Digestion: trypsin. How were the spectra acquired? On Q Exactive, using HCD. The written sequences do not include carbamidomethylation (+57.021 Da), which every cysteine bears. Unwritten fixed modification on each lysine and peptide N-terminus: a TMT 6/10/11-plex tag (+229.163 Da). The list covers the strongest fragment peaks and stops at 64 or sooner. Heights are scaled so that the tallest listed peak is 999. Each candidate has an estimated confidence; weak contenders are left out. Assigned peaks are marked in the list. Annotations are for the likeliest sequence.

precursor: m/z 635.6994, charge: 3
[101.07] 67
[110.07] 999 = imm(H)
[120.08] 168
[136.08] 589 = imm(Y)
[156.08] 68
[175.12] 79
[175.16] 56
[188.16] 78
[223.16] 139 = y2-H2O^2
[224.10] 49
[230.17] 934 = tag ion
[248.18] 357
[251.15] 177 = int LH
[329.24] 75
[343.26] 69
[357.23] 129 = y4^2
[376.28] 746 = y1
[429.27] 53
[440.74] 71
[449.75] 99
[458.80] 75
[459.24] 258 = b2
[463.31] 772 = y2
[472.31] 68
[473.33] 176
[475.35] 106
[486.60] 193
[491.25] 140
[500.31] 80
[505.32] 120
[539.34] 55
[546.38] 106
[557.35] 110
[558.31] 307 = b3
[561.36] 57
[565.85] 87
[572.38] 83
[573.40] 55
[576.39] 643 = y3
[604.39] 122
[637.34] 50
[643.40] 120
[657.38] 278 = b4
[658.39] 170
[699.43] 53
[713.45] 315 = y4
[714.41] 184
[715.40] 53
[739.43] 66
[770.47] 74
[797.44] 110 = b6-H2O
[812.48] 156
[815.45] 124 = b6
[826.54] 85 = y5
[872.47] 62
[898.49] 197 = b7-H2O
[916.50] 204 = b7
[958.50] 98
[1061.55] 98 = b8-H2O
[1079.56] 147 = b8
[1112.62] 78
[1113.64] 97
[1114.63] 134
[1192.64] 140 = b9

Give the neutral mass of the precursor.
1904.076 Da = 3 × (m/z − 1.00728).

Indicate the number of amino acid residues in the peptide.
Length: 13 residues.

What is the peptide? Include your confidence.
#1 NDVVGTTYLHLSK, 99%

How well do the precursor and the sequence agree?
The deviation from the calculated m/z of 635.6997 is -0.5 ppm.

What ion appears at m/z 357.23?
At m/z 357.23 the ion is y4^2, which denotes the last 4 residues (HLSK), charge 2+.